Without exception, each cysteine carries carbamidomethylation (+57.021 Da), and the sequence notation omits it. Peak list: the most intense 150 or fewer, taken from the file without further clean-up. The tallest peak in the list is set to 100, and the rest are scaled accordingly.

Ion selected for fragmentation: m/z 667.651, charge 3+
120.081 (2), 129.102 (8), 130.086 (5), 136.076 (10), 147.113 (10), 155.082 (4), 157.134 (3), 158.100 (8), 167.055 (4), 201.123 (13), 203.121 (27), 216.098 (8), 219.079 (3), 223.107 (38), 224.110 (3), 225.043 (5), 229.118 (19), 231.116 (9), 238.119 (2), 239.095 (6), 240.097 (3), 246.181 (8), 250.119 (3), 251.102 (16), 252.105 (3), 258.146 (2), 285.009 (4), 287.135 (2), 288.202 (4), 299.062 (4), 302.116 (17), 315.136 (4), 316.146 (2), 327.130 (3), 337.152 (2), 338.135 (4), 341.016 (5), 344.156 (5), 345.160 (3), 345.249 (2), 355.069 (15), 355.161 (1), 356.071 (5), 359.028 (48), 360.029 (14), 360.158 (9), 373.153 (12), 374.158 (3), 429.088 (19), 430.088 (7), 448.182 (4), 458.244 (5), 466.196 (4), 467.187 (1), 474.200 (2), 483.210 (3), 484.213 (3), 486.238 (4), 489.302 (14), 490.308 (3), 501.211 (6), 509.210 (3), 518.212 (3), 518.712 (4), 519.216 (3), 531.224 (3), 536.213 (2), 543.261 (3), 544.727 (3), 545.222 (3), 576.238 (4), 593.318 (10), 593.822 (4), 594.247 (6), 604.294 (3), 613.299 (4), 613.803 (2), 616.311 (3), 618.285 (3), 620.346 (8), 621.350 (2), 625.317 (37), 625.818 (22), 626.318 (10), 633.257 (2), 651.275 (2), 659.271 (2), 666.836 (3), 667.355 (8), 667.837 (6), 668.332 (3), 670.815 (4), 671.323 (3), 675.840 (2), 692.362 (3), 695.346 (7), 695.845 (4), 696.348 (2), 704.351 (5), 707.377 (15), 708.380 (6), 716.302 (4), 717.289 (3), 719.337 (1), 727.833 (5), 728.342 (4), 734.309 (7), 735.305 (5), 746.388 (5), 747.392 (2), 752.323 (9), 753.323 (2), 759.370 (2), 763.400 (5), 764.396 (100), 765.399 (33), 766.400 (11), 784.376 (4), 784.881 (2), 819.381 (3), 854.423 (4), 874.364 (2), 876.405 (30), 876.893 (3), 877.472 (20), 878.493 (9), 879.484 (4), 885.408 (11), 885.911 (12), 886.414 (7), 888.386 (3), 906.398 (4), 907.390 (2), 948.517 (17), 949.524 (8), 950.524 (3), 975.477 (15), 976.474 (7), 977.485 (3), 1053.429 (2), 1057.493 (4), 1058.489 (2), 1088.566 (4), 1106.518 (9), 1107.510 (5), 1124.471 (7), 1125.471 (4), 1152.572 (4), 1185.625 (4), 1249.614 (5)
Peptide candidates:
1. SYSQQGTPGM[Oxidation]ALGSMGSVVK (confidence 0.99)
Formula: C83H137N23O30S2
Calculated mass: 1999.9343 Da
Backbone bonds with an ion: 17 of 19
Species: Homo sapiens
Observed mass: 1999.931 Da
Residues the ladder does not order: S1-Y2, G16-S17
Assignments: 129.102 [y1-H2O], 130.086 [y1-NH3], 136.076 [immonium Y], 147.113 [y1], 155.082 [internal PG], 216.098 [internal SQ], 219.079 [internal M[Oxidation]A], 223.107 [a2], 224.110 [a2 13C], 246.181 [y2], 251.102 [b2], 252.105 [b2 13C], 258.146 [internal LGS], 287.135 [internal QGT], 302.116 [internal PGM[Oxidation]], 338.135 [b3], 344.156 [internal SQQ], 345.249 [y3], 373.153 [internal PGM[Oxidation]A], 374.158 [internal PGM[Oxidation]A 13C], 448.182 [b4-H2O], 466.196 [b4], 486.238 [internal PGM[Oxidation]AL], 489.302 [y5], 490.308 [y5 13C], 543.261 [internal PGM[Oxidation]ALG], 576.238 [b5-H2O], 593.318 [y13-CH4SO++], 593.822 [y13-CH4SO++ 13C], 594.247 [b5], 616.311 [y13-H2O++], 620.346 [y6], 621.350 [y6 13C], 625.317 [y13++], 625.818 [y13++ 13C], 626.318 [y13++ 13C2], 633.257 [b6-H2O], 651.275 [b6], 675.840 [y14++], 695.346 [y15-H2O++], 695.845 [y15-H2O++ 13C], 696.348 [y15-H2O++ 13C2], 704.351 [y15++], 707.377 [y7], 708.380 [y7 13C], 734.309 [b7-H2O], 746.388 [y8-H2O], 747.392 [y8-H2O 13C], 752.323 [b7], 753.323 [b7 13C], 759.370 [y16-H2O++], 764.396 [y8], 765.399 [y8 13C], 766.400 [y8 13C2], 877.472 [y9], 888.386 [b9-H2O], 906.398 [b9], 948.517 [y10], 949.524 [y10 13C], 950.524 [y10 13C2], 1053.429 [b10], 1124.471 [b11], 1125.471 [b11 13C], 1152.572 [y12], 1185.625 [y13-CH4SO], 1249.614 [y13]

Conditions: The sample was obtained from Homo sapiens. Spectra were acquired by HCD fragmentation.